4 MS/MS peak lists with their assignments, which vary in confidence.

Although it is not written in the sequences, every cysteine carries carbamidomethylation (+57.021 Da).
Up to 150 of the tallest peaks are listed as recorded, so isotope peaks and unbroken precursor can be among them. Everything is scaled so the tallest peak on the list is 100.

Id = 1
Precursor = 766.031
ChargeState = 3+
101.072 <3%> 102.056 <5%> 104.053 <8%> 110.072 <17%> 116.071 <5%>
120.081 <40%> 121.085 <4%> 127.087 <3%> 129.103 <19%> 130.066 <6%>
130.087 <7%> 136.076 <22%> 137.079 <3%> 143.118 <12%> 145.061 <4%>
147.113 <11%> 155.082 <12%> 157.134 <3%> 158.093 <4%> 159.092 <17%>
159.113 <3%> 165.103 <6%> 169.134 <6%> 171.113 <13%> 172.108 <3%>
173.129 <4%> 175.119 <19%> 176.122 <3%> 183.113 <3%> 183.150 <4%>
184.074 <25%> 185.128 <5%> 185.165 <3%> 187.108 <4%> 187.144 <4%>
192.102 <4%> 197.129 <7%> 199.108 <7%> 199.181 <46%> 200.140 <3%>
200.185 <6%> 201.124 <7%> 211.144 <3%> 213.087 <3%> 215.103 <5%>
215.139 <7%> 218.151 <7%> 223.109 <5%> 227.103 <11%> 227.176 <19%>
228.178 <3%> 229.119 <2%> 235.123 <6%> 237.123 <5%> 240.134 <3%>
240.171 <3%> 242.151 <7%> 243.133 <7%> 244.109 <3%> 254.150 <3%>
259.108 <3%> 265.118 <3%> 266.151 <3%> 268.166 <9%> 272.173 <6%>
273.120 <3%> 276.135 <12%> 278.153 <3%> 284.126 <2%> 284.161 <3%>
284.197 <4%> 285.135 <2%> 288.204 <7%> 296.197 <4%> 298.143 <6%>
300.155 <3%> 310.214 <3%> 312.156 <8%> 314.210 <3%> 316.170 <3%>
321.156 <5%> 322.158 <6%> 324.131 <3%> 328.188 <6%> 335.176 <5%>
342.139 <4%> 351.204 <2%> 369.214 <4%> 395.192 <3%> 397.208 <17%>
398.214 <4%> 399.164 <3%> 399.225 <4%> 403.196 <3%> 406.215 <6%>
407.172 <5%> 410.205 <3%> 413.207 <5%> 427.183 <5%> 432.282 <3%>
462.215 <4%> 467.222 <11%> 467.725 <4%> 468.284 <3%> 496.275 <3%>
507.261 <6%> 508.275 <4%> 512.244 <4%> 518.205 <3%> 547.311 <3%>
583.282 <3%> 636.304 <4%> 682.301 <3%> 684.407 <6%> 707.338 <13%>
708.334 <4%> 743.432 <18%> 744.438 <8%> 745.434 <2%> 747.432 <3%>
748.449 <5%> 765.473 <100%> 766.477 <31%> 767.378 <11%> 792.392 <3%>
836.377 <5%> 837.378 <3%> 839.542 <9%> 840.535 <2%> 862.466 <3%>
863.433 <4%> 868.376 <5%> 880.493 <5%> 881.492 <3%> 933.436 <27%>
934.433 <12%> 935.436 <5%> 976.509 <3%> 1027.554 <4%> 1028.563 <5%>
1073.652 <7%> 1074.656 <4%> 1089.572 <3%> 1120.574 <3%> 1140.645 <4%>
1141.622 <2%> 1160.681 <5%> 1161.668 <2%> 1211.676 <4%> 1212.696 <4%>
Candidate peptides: {"FQWYGWPGLEVPEAETAGMK": 0.99}
Formula: C108H150N24O30S
Peak assignments:
| m/z | ion |
|---|---|
| 101.072 | Imm-Q |
| 102.056 | Imm-E |
| 104.053 | Imm-M |
| 120.081 | Imm-F |
| 121.085 | Imm-F 13C |
| 129.103 | y1-18 |
| 130.087 | y1-17 |
| 136.076 | Imm-Y |
| 137.079 | Imm-Y 13C |
| 147.113 | y1 |
| 159.092 | Imm-W |
| 259.108 | b2-17 |
| 268.166 | int(PGL) |
| 276.135 | b2 |
| 278.153 | y2 |
| 298.143 | int(PEA) |
| 300.155 | int(GLE) |
| 335.176 | y3 |
| 397.208 | int(PGLE) |
| 398.214 | int(PGLE) 13C |
| 399.225 | int(GLEV) |
| 406.215 | y4 |
| 407.172 | int(WYG) |
| 427.183 | int(PEAE) |
| 462.215 | b3 |
| 467.222 | y9(2+) |
| 467.725 | y9(2+) 13C |
| 496.275 | int(PGLEV) |
| 507.261 | y5 |
| 636.304 | y6 |
| 682.301 | b5 |
| 707.338 | y7 |
| 836.377 | y8 |
| 837.378 | y8 13C |
| 868.376 | b6 |
| 933.436 | y9 |
| 934.433 | y9 13C |
| 935.436 | y9 13C2 |

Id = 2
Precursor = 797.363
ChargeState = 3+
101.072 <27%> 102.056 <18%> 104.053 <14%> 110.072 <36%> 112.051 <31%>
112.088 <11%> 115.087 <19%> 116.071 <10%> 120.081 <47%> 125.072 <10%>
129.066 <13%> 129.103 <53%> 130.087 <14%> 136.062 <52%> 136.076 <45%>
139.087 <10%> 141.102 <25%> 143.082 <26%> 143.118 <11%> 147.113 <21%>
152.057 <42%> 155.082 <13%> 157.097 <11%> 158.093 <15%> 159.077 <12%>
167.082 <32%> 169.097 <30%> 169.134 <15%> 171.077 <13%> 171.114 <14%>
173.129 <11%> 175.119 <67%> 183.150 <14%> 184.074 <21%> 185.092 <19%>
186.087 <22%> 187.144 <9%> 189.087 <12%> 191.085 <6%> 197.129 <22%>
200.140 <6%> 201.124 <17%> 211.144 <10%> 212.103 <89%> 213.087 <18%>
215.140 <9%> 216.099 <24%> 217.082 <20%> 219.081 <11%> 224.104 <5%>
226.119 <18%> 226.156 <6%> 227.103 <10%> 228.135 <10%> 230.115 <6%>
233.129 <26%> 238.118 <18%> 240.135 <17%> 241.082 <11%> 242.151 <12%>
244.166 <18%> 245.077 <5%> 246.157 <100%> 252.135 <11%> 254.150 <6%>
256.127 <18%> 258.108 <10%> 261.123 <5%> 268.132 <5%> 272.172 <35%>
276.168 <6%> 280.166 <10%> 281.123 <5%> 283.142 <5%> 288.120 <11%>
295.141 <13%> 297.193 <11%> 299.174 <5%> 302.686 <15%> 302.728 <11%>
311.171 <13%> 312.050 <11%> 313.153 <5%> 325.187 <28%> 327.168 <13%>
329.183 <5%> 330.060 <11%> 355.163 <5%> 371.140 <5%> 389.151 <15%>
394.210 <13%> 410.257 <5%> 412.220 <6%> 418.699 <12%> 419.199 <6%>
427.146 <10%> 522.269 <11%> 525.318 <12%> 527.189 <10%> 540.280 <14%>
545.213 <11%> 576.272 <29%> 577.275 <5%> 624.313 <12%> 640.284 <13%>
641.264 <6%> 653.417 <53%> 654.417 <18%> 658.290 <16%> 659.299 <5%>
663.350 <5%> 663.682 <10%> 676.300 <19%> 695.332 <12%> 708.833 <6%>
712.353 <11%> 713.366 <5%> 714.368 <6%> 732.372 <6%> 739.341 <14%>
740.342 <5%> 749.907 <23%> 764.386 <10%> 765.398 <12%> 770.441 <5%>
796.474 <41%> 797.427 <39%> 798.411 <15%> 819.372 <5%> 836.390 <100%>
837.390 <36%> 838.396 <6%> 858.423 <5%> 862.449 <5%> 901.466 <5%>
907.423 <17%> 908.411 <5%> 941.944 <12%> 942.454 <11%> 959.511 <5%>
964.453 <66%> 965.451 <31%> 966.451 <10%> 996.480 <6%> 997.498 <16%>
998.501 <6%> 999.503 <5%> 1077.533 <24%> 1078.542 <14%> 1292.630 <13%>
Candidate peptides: {"SMSTSS(ph)IPNISQLGAPYGASDAR": 0.30, "SMS(ph)TSSIPNISQLGAPYGASDAR": 0.25, "SMSTS(ph)SIPNISQLGAPYGASDAR": 0.20, "SMST(ph)SSIPNISQLGAPYGASDAR": 0.15}
The peaks do not settle the modification site.
Peak assignments under the best match:
| m/z | ion |
|---|---|
| 101.072 | Imm-Q |
| 104.053 | Imm-M |
| 112.088 | Imm-R-17 |
| 136.076 | Imm-Y |
| 158.093 | y1-17 |
| 175.119 | y1 |
| 191.085 | a2 |
| 216.099 | y4-17(2+) |
| 219.081 | b2 |
| 226.119 | int(GAP) |
| 242.151 | int(LGA) |
| 246.157 | y2 |
| 299.174 | int(QLG) |
| 311.171 | int(ISQ-18) |
| 325.187 | int(IPN) |
| 329.183 | int(ISQ) |
| 389.151 | b4-18 |
| 412.220 | int(PNIS) |
| 418.699 | y8(2+) |
| 419.199 | y8(2+) 13C |
| 540.280 | int(PNISQ) |
| 576.272 | y6 |
| 577.275 | y6 13C |
| 676.300 | b7-98 |
| 739.341 | y7 |
| 740.342 | y7 13C |
| 819.372 | y8-17 |
| 836.390 | y8 |
| 837.390 | y8 13C |
| 838.396 | y8 13C2 |
| 907.423 | y9 |
| 964.453 | y10 |
| 965.451 | y10 13C |
| 966.451 | y10 13C2 |
| 1077.533 | y11 |
| 1078.542 | y11 13C |
| 1292.630 | y13 |

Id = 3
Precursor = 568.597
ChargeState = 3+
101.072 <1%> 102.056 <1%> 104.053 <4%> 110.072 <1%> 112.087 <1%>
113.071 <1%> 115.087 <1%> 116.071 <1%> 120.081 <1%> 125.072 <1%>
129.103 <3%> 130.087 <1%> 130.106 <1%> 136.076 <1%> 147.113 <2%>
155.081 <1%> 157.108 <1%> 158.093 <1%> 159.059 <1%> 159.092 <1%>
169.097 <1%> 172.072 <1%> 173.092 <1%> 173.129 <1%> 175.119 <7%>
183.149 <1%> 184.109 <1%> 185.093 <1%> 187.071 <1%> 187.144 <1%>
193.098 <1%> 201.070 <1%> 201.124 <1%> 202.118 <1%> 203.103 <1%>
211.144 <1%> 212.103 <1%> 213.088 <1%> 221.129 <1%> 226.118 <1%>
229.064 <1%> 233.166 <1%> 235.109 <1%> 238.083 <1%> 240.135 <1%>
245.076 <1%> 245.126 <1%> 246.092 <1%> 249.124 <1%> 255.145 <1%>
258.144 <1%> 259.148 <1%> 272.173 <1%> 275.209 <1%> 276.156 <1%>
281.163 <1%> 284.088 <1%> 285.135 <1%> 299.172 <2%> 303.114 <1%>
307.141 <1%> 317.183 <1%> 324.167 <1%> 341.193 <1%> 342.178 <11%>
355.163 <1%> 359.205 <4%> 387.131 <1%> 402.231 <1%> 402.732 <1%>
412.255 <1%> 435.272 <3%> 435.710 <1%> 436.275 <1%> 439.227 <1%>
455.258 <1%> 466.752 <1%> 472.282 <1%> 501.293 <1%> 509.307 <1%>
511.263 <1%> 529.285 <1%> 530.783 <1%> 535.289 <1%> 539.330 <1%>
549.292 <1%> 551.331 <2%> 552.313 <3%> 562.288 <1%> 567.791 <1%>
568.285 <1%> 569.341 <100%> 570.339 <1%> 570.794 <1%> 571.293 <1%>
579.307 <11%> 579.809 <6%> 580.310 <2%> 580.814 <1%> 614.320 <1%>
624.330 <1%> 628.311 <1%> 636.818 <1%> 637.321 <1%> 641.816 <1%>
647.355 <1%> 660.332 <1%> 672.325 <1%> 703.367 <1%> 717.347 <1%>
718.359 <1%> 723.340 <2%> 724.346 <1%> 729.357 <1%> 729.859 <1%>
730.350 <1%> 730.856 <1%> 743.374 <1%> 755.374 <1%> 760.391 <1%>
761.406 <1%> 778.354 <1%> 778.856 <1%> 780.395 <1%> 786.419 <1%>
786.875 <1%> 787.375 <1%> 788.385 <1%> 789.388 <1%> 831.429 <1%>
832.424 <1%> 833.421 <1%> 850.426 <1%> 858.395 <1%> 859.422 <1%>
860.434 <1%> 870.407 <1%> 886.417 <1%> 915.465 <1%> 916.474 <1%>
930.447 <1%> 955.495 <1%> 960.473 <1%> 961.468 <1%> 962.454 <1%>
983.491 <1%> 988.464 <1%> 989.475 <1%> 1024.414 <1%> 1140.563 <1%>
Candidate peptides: {"MNGEDPQERPDFIR": 0.99}
Formula: C71H110N22O25S
Peak assignments:
| m/z | ion |
|---|---|
| 101.072 | Imm-Q |
| 102.056 | Imm-E |
| 104.053 | Imm-M |
| 112.087 | Imm-R-17 |
| 120.081 | Imm-F |
| 157.108 | y1-18 |
| 158.093 | y1-17 |
| 175.119 | y1 |
| 229.064 | b2-17 |
| 246.092 | b2 |
| 303.114 | b3 |
| 355.163 | int(PQE) |
| 402.231 | y6(2+) |
| 402.732 | y6(2+) 13C |
| 435.272 | y3 |
| 436.275 | y3 13C |
| 466.752 | y7(2+) |
| 511.263 | int(PQER) |
| 530.783 | y8(2+) |
| 570.794 | y9-17(2+) |
| 571.293 | y9-17(2+) 13C |
| 579.307 | y9(2+) |
| 579.809 | y9(2+) 13C |
| 580.310 | y9(2+) 13C2 |
| 580.814 | y9(2+) 13C3 |
| 628.311 | y10-17(2+) |
| 636.818 | y10(2+) |
| 637.321 | y10(2+) 13C |
| 647.355 | y5 |
| 723.340 | int(PQERPD) |
| 724.346 | int(PQERPD) 13C |
| 729.859 | y12(2+) |
| 778.354 | y13-17(2+) |
| 778.856 | y13-17(2+) 13C |
| 786.419 | y6-17 |
| 786.875 | y13(2+) |
| 787.375 | y13(2+) 13C |
| 915.465 | y7-17 |
| 916.474 | y7-17 13C |

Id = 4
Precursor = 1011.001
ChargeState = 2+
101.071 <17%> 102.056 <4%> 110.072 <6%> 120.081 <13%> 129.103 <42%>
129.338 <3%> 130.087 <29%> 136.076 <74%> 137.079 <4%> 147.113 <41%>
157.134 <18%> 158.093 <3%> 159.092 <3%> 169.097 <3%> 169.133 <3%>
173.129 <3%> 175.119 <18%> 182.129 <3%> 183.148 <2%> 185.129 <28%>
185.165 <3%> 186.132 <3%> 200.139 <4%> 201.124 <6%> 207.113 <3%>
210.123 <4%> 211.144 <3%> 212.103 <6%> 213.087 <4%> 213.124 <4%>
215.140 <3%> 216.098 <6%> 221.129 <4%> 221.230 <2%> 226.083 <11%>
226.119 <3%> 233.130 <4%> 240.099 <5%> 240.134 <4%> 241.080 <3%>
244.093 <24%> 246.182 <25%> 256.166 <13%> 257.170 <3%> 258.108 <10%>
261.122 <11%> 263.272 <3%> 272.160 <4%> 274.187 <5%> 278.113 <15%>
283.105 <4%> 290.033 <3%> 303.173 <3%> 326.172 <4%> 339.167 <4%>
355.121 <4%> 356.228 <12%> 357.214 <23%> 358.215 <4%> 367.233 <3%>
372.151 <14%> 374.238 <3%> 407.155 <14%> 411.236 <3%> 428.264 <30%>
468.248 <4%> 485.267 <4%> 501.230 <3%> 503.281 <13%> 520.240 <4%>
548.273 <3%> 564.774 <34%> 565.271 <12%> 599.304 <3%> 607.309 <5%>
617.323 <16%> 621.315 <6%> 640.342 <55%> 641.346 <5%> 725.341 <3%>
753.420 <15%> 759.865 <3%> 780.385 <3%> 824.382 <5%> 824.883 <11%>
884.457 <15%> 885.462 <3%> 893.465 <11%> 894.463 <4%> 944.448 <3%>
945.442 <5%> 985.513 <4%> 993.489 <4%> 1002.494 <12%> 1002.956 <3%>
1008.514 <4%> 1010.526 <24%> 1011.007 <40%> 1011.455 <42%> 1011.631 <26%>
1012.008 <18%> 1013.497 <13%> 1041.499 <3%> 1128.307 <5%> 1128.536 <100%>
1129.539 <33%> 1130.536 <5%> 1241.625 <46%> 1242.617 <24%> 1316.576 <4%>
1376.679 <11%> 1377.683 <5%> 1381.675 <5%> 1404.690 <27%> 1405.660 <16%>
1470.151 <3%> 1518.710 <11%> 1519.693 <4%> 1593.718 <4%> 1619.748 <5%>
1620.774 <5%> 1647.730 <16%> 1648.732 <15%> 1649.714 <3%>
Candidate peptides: {"LASRPDIMEDLYNEQVK": 0.99}
Formula: C87H141N23O30S
Peak assignments:
| m/z | ion |
|---|---|
| 101.071 | Imm-Q |
| 102.056 | Imm-E |
| 129.103 | y1-18 |
| 130.087 | y1-17 |
| 136.076 | Imm-Y |
| 137.079 | Imm-Y 13C |
| 147.113 | y1 |
| 157.134 | a2 |
| 185.129 | b2 |
| 186.132 | b2 13C |
| 213.087 | int(PD) |
| 216.098 | int(NE-28) |
| 226.083 | int(NE-18) |
| 240.099 | int(EQ-18) |
| 244.093 | int(NE) |
| 246.182 | y2 |
| 258.108 | int(EQ) |
| 272.160 | b3 |
| 278.113 | int(YN) |
| 326.172 | int(PDI) |
| 356.228 | y3-18 |
| 357.214 | y3-17 |
| 358.215 | y3-17 13C |
| 372.151 | int(NEQ) |
| 374.238 | y3 |
| 407.155 | int(YNE) |
| 411.236 | b4-17 |
| 428.264 | b4 |
| 485.267 | y4-18 |
| 503.281 | y4 |
| 520.240 | int(LYNE) |
| 564.774 | b10(2+) |
| 565.271 | b10(2+) 13C |
| 599.304 | y5-18 |
| 617.323 | y5 |
| 621.315 | b11(2+) |
| 640.342 | b6 |
| 641.346 | b6 13C |
| 753.420 | b7 |
| 759.865 | b13(2+) |
| 780.385 | y6 |
| 824.382 | b14(2+) |
| 884.457 | b8 |
| 885.462 | b8 13C |
| 893.465 | y7 |
| 894.463 | y7 13C |
| 945.442 | y16-18(2+) |
| 985.513 | a9 |
| 1002.494 | precursor-17(2+) |
| 1008.514 | y8 |
| 1011.007 | precursor(2+) |
| 1013.497 | b9 |
| 1128.536 | b10 |
| 1129.539 | b10 13C |
| 1130.536 | b10 13C2 |
| 1241.625 | b11 |
| 1376.679 | a12 |
| 1377.683 | a12 13C |
| 1381.675 | y11 |
| 1404.690 | b12 |
| 1518.710 | b13 |
| 1593.718 | y13 |

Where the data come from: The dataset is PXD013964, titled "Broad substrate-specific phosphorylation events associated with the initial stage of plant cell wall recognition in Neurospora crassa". Organism(s): Neurospora crassa. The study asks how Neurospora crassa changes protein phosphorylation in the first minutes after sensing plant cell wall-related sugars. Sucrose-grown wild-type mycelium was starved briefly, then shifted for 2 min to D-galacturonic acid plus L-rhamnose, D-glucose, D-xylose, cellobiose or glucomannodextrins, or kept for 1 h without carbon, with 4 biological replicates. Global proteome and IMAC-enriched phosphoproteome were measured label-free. Proteolysis: trypsin. The experiment used Q Exactive as its mass spectrometer.